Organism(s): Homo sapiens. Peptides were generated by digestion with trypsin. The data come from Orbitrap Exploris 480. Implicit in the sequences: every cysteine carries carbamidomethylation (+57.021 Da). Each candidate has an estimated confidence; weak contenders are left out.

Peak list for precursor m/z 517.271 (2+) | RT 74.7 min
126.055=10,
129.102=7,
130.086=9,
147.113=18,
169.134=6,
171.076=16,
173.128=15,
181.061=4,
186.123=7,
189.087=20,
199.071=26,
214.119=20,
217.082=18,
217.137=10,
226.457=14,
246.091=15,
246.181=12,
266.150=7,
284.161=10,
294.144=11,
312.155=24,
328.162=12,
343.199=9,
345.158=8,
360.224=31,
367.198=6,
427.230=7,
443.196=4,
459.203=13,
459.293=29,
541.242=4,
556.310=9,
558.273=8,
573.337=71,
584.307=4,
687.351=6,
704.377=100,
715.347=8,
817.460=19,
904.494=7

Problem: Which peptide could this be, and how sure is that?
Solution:
1) ESIMNVNVK (99%)

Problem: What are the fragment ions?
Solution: y6 = 704.377 | y5 = 573.337 | y3 = 360.224 | y4 = 459.293 | b2-H2O = 199.071 | b3-H2O = 312.155 | int. NV = 214.119 | a2 = 189.087 | y7 = 817.460 | y1 = 147.113 | b2 = 217.082 | int. MN = 246.091 | int. MNVN = 459.203 | y2 = 246.181 | int. NVN = 328.162 | y1-NH3 = 130.086 | y5-NH3 = 556.310 | y3-NH3 = 343.199 | int. MNV = 345.158 | int. NVNV = 427.230 | y1-H2O = 129.102 | int. NV-CO = 186.123 | y8 = 904.494 | y6-NH3 = 687.351 | b4-H2O = 443.196

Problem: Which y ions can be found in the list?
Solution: y1, y2, y3, y4, y5, y6, y7 and y8.